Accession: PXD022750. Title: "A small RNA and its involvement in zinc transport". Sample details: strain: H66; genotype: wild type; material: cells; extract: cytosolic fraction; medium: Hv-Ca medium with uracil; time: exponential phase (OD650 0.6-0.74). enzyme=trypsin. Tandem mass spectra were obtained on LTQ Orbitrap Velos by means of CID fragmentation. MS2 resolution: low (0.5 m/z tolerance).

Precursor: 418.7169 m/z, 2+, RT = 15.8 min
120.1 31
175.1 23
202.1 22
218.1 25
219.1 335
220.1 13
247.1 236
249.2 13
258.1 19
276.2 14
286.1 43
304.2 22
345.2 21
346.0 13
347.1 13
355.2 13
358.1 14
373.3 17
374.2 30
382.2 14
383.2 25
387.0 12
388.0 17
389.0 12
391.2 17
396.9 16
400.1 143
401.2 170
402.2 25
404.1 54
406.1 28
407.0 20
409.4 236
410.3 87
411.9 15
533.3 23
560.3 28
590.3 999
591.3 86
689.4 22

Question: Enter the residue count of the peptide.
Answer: A total of 7 residues.

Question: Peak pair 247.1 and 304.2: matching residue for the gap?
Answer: It works out to 57.1, which fits glycine (G) (residue mass 57.0).

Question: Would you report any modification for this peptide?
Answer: No modifications to list.

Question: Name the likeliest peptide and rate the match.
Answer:
1. FVGEQTR (99%)

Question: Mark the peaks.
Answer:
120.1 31 ?
175.1 23 y1
202.1 22 ?
218.1 25 ?
219.1 335 a2
220.1 13 ?
247.1 236 b2
249.2 13 ?
258.1 19 ?
276.2 14 ?
286.1 43 b3-H2O
304.2 22 b3
345.2 21 y6 2+
346.0 13 ?
347.1 13 ?
355.2 13 ?
358.1 14 ?
373.3 17 ?
374.2 30 ?
382.2 14 ?
383.2 25 ?
387.0 12 ?
388.0 17 ?
389.0 12 ?
391.2 17 ?
396.9 16 ?
400.1 143 ?
401.2 170 ?
402.2 25 ?
404.1 54 y3
406.1 28 ?
407.0 20 ?
409.4 236 prec-H2O 2+
410.3 87 ?
411.9 15 ?
533.3 23 ?
560.3 28 ?
590.3 999 y5
591.3 86 y5 isotope
689.4 22 y6

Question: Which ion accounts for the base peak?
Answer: What appears at m/z 590.3 is y5, namely the last 5 residues (GEQTR), charge 1+.

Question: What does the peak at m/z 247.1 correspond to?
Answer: m/z 247.1 = b2; the first 2 residues (FV), charge 1+.

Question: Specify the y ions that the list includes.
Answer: y1, y3, y5 and y6.

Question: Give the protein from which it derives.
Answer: SRPBCC domain-containing protein (JK351_05620, A0A8T5CMF7), residues 122 to 128; it is shared, with other genes numbering 1.